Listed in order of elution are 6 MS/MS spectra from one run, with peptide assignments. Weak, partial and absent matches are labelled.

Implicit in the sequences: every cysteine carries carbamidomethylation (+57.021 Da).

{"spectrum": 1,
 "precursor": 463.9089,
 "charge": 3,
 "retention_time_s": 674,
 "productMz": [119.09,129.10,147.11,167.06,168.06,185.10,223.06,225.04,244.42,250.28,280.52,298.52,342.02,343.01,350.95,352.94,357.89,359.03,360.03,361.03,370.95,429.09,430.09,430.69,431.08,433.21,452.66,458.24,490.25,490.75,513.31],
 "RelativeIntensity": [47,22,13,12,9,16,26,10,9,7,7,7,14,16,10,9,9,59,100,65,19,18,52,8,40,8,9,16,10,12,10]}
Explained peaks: y1 at 147.11 | b4 at 513.31 | b8^2 at 490.25 | y1-H2O at 129.10 | y7-NH3^2 at 430.69 | precursor-NH3^3 at 458.24 | b8^2 13C at 490.75
Peptide candidates:
#1 KIRDEHEAYTK, fairly confident
Elemental formula: C60H96N18O20
Matched intensity: 14%
Protein's organism: Bacillus atrophaeus
Neutral mass: 1388.705 Da
Stretches of unproven order: K1-D4, E5-A8, Y9-T10

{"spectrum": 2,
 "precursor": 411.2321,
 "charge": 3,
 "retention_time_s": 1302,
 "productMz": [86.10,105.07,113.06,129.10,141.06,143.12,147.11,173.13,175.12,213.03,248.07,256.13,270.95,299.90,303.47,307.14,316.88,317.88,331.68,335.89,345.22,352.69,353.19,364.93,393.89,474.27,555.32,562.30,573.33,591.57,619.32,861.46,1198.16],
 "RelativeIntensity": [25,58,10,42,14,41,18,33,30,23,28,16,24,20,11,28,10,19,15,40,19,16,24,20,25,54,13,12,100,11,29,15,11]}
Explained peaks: y1 at 147.11 | y2 at 307.14 | y5 at 562.30 | y6 at 619.32 | y8 at 861.46 | y1-H2O at 129.10 | a2 at 143.12 | imm(L/I) at 86.10
Peptide candidates:
#1 VATVNKGAAICK, fairly confident
Elemental formula: C52H94N16O16S
Matched intensity: 25%
Protein's organism: Bacillus atrophaeus
Neutral mass: 1230.674 Da
Stretches of unproven order: V1-V4, N5-K6, A8-I10

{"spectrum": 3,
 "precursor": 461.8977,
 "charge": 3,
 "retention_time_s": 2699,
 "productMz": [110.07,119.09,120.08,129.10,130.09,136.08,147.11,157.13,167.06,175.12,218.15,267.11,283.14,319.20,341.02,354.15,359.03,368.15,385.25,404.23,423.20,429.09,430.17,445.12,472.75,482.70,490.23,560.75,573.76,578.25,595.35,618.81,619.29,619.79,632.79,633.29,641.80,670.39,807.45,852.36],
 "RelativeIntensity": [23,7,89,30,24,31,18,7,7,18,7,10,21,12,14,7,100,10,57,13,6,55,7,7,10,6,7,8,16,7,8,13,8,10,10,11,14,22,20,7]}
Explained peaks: y1 at 175.12 | y3 at 385.25 | y6 at 670.39 | y7 at 807.45 | y7^2 at 404.23 | y8^2 at 472.75 | y10^2 at 618.81 | y5-H2O at 595.35 | a2 at 283.14 | int(EH) at 267.11 | int(HGLD) at 423.20 | int(YEH) at 430.17 | imm(H) at 110.07 | imm(F) at 120.08 | imm(Y) at 136.08
Peptide candidates:
#1 FYEHHGLDPIR, confident
Elemental formula: C64H90N18O17
Matched intensity: 46%
Protein's organism: Bacillus atrophaeus
Neutral mass: 1382.671 Da
Stretches of unproven order: Y2-E3, G6-D8, P9-I10

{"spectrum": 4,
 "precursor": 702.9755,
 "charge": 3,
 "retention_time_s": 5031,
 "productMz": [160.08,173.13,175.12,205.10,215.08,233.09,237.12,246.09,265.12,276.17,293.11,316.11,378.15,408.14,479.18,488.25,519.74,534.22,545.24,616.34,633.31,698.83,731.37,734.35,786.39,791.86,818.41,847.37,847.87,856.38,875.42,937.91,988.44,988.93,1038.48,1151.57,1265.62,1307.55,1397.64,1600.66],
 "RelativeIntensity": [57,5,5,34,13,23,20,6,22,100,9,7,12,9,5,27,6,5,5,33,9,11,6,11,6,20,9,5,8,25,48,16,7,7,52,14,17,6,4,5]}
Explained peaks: y1 at 175.12 | y2 at 276.17 | y4 at 488.25 | y5 at 616.34 | y6 at 731.37 | y8 at 875.42 | y9 at 1038.48 | y9^2 at 519.74 | y10 at 1151.57 | y11 at 1265.62 | y11^2 at 633.31 | y12^2 at 698.83 | y13^2 at 734.35 | y14^2 at 791.86 | y15^2 at 856.38 | y16^2 at 937.91 | y17^2 at 988.44 | b2 at 233.09 | y15-H2O^2 at 847.37 | y15-NH3^2 at 847.87 | b2-H2O at 215.08 | b3-H2O at 378.15 | a2 at 205.10 | int(TY-CO) at 237.12 | int(MN) at 246.09 | int(TY) at 265.12 | int(YE) at 293.11 | int(EDA) at 316.11 | int(YED) at 408.14 | int(YEDA) at 479.18
Peptide candidates:
#1 MTYEDAMNLYGSDKPDTR, confident
Elemental formula: C88H135N23O33S2
Matched intensity: 84%
Protein's organism: Bacillus atrophaeus
Neutral mass: 2105.905 Da
Stretches of unproven order: G11-S12, P15-D16

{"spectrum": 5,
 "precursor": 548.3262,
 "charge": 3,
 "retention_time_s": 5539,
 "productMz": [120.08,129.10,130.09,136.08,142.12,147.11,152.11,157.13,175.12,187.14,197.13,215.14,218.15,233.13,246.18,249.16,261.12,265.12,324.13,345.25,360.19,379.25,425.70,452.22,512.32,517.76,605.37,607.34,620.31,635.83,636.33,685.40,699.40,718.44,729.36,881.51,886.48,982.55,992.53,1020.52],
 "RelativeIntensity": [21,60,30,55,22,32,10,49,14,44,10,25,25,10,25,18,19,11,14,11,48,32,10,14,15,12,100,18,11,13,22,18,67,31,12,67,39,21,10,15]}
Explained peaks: y1 at 147.11 | y2 at 246.18 | y6^2 at 379.25 | b8 at 886.48 | b12^2 at 699.40 | y1-H2O at 129.10 | y1-NH3 at 130.09 | int(LRLE) at 512.32 | imm(F) at 120.08
Peptide candidates:
#1 RFPIGSIDLRLEVK, tentative
Neutral mass: 1641.957 Da

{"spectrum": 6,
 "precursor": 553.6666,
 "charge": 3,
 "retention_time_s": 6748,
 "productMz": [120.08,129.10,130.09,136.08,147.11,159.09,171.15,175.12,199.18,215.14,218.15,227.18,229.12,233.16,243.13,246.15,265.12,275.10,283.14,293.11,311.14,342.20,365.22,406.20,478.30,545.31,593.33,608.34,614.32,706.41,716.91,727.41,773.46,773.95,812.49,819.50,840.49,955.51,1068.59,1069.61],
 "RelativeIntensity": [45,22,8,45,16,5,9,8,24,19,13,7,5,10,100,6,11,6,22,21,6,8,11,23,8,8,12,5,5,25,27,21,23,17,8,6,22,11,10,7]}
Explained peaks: y1 at 147.11 | y2 at 218.15 | y3 at 365.22 | y4 at 478.30 | y5 at 593.33 | y6 at 706.41 | y7 at 819.50 | y12^2 at 716.91 | y13^2 at 773.46 | b2 at 227.18 | b3 at 342.20 | b6 at 727.41 | b7 at 840.49 | y1-H2O at 129.10 | y1-NH3 at 130.09 | a2 at 199.18 | a7 at 812.49 | int(ID) at 229.12 | imm(F) at 120.08
Peptide candidates:
#1 IIDRTQLILDIFAK, confident
Elemental formula: C77H131N19O21
Matched intensity: 47%
Protein's organism: Bacillus atrophaeus
Neutral mass: 1657.978 Da
Stretches of unproven order: R4-Q6

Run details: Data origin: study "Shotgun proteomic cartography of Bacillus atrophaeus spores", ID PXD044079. Derived from Bacillus atrophaeus ATCC 9372. Protease for the digest: trypsin. These spectra were measured on Q Exactive HF.